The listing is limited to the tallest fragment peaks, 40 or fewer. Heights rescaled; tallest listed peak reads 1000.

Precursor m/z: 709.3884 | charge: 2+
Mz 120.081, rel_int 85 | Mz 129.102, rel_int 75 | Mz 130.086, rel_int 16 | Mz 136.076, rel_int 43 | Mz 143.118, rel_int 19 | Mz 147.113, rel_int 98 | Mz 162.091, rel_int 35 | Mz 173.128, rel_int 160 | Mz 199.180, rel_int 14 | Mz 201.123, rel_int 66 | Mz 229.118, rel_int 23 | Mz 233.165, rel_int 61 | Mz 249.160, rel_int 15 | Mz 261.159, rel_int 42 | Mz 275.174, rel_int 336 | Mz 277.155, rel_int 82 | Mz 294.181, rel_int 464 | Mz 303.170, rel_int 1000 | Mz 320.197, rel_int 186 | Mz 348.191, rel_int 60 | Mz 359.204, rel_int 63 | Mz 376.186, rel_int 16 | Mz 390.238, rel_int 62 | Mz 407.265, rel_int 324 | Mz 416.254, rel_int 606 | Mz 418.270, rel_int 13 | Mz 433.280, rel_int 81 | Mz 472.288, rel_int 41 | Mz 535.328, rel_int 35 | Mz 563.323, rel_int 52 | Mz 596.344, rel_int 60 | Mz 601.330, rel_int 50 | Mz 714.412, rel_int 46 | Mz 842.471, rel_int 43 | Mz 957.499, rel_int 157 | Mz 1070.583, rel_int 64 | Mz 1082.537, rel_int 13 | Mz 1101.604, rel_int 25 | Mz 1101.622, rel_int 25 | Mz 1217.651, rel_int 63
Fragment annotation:
359.204,y3
472.288,y4
601.330,y5
714.412,y6
842.471,y7
957.499,y8
1070.583,y9
1217.651,y10
201.123,b2
348.191,b3
173.128,a2
320.197,a3
376.186,internal-FID
120.081,immonium F
Leading candidate: SIFIDQLELPSR - firm, 99%
Modifications: none; Explained intensity: 23%; Backbone bonds with an ion: 8 of 11; Order taken from the database: S1-I2, P10-R12

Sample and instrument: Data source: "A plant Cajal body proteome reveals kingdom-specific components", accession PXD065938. In terms of species, the sample is from Nicotiana benthamiana. Conditions of this sample: material: leaf nuclear fractions and isolated Cajal bodies; extract: fluorescence-activated sorted nuclei and particles, crosslink reversed; method: label-free, Orbitrap Exploris 480, top20 HCD; pooled peak list. Digestion of the proteins employed trypsin. Where isotope peaks gave a fragment's charge, it was converted to its singly charged m/z.